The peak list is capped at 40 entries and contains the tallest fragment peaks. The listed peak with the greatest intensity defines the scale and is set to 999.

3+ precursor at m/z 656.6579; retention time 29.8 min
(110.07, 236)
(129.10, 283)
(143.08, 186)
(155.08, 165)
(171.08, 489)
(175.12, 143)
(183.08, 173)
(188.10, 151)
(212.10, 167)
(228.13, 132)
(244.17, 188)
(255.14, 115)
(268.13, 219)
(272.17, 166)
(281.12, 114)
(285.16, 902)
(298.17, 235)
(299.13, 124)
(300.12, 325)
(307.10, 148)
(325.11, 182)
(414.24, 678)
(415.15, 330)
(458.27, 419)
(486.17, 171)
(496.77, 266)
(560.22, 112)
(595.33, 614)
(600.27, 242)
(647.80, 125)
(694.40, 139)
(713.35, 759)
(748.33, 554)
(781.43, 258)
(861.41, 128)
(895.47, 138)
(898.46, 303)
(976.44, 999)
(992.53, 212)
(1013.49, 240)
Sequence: FRAEEDIDPNSVHSVPR, probability 99%
Modifications: none
Molecular formula: C84H130N26O29
Calculated monoisotopic mass: 1966.9497 Da
Precursor mass error: +1.1 ppm
Assigned peaks: 976.44 is b8, 595.33 is y5, 748.33 is b6, 458.27 is y4, 496.77 is y9^2, 781.43 is y7, 110.07 is Imm-H, 298.17 is y5^2, 992.53 is y9, 212.10 is int(PN), 272.17 is y2, 175.12 is y1, 694.40 is y6, 895.47 is y8, 861.41 is b7, 299.13 is int(PNS), 255.14 is y2-17, 281.12 is int(PNS-18)

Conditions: Sampled organism(s): Mus musculus. Experimental condition: material: liver extracellular matrix scaffold; genotype: wild type (Mfap2+/+ littermate); treatment: carbon tetrachloride (CCl4) injection; time: 8 weeks of CCl4; extract: decellularized insoluble matrix, in-solution digest. Protein cleavage by trypsin. Fragmentation was carried out by HCD, with LTQ Orbitrap Elite as the instrument.